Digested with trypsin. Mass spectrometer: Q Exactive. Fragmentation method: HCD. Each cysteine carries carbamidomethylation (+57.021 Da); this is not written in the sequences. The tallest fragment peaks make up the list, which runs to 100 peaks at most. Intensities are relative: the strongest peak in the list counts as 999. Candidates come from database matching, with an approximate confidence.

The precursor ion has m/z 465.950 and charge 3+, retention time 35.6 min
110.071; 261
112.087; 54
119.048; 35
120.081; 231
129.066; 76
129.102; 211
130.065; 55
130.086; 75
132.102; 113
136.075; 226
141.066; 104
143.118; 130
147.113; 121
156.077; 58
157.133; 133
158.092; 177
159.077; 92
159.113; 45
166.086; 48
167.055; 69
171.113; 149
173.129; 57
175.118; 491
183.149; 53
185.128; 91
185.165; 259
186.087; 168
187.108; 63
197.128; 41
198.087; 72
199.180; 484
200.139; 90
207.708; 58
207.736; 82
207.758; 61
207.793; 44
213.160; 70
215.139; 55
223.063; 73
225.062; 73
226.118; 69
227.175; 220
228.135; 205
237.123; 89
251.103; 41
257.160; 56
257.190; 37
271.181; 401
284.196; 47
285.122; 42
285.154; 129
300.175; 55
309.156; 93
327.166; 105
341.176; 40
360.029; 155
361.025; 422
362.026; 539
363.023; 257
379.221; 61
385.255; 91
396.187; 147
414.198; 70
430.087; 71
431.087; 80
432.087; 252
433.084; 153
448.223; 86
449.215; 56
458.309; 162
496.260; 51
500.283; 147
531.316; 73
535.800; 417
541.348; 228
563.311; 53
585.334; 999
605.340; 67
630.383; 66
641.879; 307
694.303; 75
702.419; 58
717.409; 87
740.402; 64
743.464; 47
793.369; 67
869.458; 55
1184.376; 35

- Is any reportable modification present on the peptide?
  Modifications to report: none.

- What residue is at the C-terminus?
  Arginine, i.e. R.

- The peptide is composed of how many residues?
  Number of residues: 12.

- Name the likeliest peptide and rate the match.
  1. ILVALETDRPIR 0.99

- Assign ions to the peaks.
  112.09  immonium R-NH3
158.09  y1-NH3
175.12  y1
199.18  a2
227.18  b2
271.18  y4^2
284.20  LVA internal
379.22  y6^2
385.26  y3
500.28  y8^2
535.80  y9^2
585.33  y10^2
641.88  y11^2
740.40  y6-NH3

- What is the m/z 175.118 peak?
  Peak m/z 175.118 -> y1: the last residue (R), charge 1+.

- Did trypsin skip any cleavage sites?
  No missed cleavages.